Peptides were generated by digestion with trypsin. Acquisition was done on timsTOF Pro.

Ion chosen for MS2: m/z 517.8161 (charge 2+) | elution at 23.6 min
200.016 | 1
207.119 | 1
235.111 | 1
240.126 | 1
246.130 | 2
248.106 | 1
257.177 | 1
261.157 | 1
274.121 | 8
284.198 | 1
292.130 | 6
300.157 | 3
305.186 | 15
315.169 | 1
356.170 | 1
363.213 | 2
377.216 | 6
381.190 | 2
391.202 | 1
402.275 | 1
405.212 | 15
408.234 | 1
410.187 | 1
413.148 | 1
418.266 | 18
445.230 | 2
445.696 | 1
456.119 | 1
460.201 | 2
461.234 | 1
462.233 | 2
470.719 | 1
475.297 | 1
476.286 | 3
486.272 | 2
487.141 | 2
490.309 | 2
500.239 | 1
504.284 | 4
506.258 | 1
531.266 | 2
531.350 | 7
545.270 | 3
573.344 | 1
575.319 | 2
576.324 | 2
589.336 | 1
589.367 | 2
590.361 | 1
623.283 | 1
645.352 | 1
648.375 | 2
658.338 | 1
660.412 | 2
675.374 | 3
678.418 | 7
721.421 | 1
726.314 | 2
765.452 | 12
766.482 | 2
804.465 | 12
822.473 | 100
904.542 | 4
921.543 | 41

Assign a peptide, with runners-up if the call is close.
IVGSFLIGTK
Certainty: firm, 99%

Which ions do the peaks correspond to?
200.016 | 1 unknown
207.119 | 1 unknown
235.111 | 1 unknown
240.126 | 1 unknown
246.130 | 2 unknown
248.106 | 1 unknown
257.177 | 1 y5-H2O(2+)
261.157 | 1 unknown
274.121 | 8 internal GSF-H2O
284.198 | 1 internal LIG
292.130 | 6 internal GSF
300.157 | 3 unknown
305.186 | 15 y3
315.169 | 1 unknown
356.170 | 1 unknown
363.213 | 2 unknown
377.216 | 6 unknown
381.190 | 2 unknown
391.202 | 1 unknown
402.275 | 1 unknown
405.212 | 15 internal GSFL
408.234 | 1 unknown
410.187 | 1 unknown
413.148 | 1 unknown
418.266 | 18 y4
445.230 | 2 unknown
445.696 | 1 unknown
456.119 | 1 unknown
460.201 | 2 unknown
461.234 | 1 unknown
462.233 | 2 unknown
470.719 | 1 unknown
475.297 | 1 unknown
476.286 | 3 a5
486.272 | 2 b5-H2O
487.141 | 2 unknown
490.309 | 2 unknown
500.239 | 1 unknown
504.284 | 4 b5
506.258 | 1 unknown
531.266 | 2 unknown
531.350 | 7 y5
545.270 | 3 unknown
573.344 | 1 unknown
575.319 | 2 unknown
576.324 | 2 unknown
589.336 | 1 unknown
589.367 | 2 unknown
590.361 | 1 unknown
623.283 | 1 unknown
645.352 | 1 unknown
648.375 | 2 unknown
658.338 | 1 unknown
660.412 | 2 y6-H2O
675.374 | 3 unknown
678.418 | 7 y6
721.421 | 1 unknown
726.314 | 2 unknown
765.452 | 12 y7
766.482 | 2 unknown
804.465 | 12 y8-H2O
822.473 | 100 y8
904.542 | 4 unknown
921.543 | 41 y9

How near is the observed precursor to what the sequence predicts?
From the calculated m/z, 517.8159, an error of +0.4 ppm follows.